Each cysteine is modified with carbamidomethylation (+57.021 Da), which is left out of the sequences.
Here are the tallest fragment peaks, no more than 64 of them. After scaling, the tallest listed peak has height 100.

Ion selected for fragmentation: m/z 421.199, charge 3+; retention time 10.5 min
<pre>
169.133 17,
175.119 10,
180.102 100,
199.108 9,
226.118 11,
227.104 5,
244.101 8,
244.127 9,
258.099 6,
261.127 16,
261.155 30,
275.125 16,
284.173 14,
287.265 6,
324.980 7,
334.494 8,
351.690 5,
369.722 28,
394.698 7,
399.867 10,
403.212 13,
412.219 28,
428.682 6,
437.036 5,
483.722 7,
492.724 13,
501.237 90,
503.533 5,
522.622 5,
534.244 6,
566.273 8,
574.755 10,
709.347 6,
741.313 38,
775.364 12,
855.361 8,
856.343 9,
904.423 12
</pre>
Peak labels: {"261.155": "y2", "775.364": "y6", "501.237": "y8^2", "334.494": "y8^3", "574.755": "y9^2", "261.127": "b2", "244.127": "y2-17", "492.724": "y8-17^2", "399.867": "parent-64^3", "741.313": "internal PEDRQD"}
Candidates, best first:
  LM(+15.99)PEDRQDNK (prob. 0.99)
Modifications: oxidation on M2; Theoretical neutral mass: 1260.5769 Da; Intensity explained: 39%; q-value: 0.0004; Residues the ladder does not order: P3-E4, D5-D8, N9-K10

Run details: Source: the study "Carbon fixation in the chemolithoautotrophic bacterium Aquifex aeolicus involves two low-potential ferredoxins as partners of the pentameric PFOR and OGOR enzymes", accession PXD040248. Sample species: Aquifex aeolicus. Recorded for this sample: strain: VF5; material: cells; medium: SME mineral medium with H2/CO2 and thiosulfate; time: late exponential phase; extract: soluble fraction. The sample was digested using trypsin. Mass spectrometer: Q Exactive. Fragmentation method: HCD.